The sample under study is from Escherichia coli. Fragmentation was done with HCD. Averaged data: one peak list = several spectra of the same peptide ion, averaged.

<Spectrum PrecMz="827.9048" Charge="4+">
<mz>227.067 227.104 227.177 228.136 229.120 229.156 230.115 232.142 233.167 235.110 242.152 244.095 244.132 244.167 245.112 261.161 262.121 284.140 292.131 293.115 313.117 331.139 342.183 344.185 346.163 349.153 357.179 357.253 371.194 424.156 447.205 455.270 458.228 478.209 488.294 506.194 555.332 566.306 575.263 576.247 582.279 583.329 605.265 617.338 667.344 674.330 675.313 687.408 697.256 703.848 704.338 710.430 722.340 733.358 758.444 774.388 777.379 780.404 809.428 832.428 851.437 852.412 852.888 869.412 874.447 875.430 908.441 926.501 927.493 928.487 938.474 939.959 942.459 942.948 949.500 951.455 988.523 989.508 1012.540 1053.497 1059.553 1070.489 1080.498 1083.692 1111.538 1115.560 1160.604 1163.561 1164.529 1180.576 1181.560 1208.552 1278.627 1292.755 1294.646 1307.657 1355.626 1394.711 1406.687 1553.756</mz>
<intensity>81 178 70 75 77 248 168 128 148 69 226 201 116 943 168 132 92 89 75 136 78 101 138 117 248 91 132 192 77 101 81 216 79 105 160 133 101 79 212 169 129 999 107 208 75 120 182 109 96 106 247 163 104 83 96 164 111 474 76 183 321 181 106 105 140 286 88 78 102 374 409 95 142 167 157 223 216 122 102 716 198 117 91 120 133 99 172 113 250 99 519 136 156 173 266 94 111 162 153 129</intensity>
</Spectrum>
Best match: VVGDDFAKPWYQFFNSLLQDSAYEMLPK
Match confidence: 99%
Mods: none
Intensity explained: 44%
Bonds covered: 18 of 27
Protein: DNA gyrase inhibitor (sbmC, P33012)
Position in protein: 101-128
Species: Escherichia coli
Order not fixed by the main ion series: V1-D4, D5-A7, P9-W10, F14-S16, P27-K28
Assignments: 244.167 -> y2; 1053.497 -> y9; 1181.560 -> y10; 780.404 -> y6; 938.474 -> y8; 851.437 -> y7; 1294.646 -> y11; 1164.529 -> y10-NH3; 704.338 -> b7; 951.455 -> b16²⁺; 575.263 -> PWYQ internal; 617.338 -> y5; 357.253 -> y3; 832.428 -> b8; 942.948 -> b16-NH3²⁺; 488.294 -> y4; 1278.627 -> b11; 1406.687 -> b12; 342.183 -> MLP internal; 357.179 -> LQD internal; 582.279 -> y10-H2O²⁺; 1553.756 -> b13; 1163.561 -> y10-H2O; 777.379 -> b13²⁺; 703.848 -> b12²⁺; 478.209 -> WYQ internal; 869.412 -> PWYQFF internal; 722.340 -> PWYQF internal; 424.156 -> YEM internal; 331.139 -> FNS-H2O internal; 1115.560 -> b10; 349.153 -> FNS internal; 447.205 -> PWY internal; 371.194 -> b4